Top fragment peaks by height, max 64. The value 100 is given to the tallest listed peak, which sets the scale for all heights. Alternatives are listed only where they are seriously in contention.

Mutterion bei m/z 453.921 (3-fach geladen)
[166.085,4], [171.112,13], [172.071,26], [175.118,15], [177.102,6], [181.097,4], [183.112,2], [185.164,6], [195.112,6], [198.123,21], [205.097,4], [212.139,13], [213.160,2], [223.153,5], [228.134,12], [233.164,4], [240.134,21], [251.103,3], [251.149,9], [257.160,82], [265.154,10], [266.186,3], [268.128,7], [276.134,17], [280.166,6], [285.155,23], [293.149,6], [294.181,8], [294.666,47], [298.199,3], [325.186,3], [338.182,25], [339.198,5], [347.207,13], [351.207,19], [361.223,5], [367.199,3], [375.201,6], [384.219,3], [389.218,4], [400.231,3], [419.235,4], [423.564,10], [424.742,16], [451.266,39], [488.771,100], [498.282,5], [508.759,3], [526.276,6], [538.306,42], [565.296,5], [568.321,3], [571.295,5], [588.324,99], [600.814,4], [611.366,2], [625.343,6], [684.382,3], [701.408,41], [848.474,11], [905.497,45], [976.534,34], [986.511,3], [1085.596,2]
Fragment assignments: y1 +R at 175.118; y2 +Y at 338.182; y3 +I at 451.266; y4 +H at 588.324; y4 2+ at 294.666; y5 +I at 701.408; y5 2+ at 351.207; y6 +F at 848.474; y6 2+ at 424.742; y7 +G at 905.497; y8 +A at 976.534; y8 2+ at 488.771; y9 2+ +V at 538.306; b1 +(cam)-N at 172.071; b2 +L at 285.155; b3 +V at 384.219; y4-NH3 at 571.295; y5-NH3 at 684.382; b2-NH3 at 268.128; b3-NH3 at 367.199; a2 at 257.160; int(VA) at 171.112; int(GF-CO) at 177.102; int(LV-CO) at 185.164; int(GF) at 205.097; int(LV) at 213.160; int(IH-CO) at 223.153; int(VAG) at 228.134; int(IH) at 251.149; int(AGF) at 276.134; int(VAGF) at 375.201; int(AGFI) at 389.218
Proposed peptide: (cam)-NLVAGFIHIYR
Conf.: 0.85
Calculated mass: 1358.7459 Da | Intensity explained: 79% | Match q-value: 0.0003 | Stretches of unproven order: none

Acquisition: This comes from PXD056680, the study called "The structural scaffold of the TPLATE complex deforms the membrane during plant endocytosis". Sampled organism(s): Arabidopsis thaliana. Digestion was done with trypsin.